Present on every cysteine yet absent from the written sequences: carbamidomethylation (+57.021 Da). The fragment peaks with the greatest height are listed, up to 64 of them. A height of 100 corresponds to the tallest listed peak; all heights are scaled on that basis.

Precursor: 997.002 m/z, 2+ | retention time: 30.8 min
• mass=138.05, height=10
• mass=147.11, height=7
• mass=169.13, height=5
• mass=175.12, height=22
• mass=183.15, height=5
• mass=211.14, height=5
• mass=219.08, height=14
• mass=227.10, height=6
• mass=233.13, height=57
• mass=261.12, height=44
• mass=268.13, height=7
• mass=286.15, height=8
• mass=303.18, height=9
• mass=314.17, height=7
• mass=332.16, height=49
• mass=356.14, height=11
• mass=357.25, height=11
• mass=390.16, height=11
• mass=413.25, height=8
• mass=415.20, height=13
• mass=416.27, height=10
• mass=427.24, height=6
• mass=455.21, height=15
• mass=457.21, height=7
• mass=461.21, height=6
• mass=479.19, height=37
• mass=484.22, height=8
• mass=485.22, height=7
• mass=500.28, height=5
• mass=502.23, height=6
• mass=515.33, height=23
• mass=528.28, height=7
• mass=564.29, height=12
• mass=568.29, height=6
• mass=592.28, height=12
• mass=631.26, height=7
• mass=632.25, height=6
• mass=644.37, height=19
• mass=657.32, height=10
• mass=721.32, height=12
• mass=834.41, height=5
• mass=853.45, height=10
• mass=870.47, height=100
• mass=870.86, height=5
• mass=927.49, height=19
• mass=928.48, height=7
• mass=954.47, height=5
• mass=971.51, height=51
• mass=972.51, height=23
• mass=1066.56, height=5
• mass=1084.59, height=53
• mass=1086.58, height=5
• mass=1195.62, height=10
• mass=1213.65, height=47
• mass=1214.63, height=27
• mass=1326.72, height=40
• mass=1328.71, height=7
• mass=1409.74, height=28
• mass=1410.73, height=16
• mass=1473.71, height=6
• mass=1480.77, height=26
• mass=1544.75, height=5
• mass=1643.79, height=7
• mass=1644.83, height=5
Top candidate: STPYAM[Oxidation]LELTPEEVIQR (confident, 99%)
Theoretical neutral mass: 1991.9874 Da; Bonds covered: 9 of 16; From protein: Retinal guanylyl cyclase 1 (Gucy2e, P52785); Location: 746-762; Taxon: Mus musculus; Measured neutral mass: 1991.989 Da; Stretches of unproven order: S1-M6, P11-E12, V14-I15
What each peak is: 175.12 y1; 268.13 b3-18; 286.15 y2-17; 303.18 y2; 332.16 internal PYA; 461.21 internal AM[Oxidation]LE; 479.19 internal PYAM[Oxidation]; 502.23 b5-18; 515.33 y4; 592.28 internal PYAM[Oxidation]L; 644.37 y5; 721.32 internal PYAM[Oxidation]LE; 853.45 y7-17; 870.47 y7; 971.51 y8; 1084.59 y9; 1195.62 y10-18; 1213.65 y10; 1326.72 y11

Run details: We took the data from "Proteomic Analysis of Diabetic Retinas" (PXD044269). Derived from Mus musculus. Experimental condition: strain: C57BL/6J; material: retina; extract: global proteome (no glycan enrichment). The protease here was trypsin. Peptides were fragmented with HCD and the spectra were recorded on LTQ Orbitrap Velos.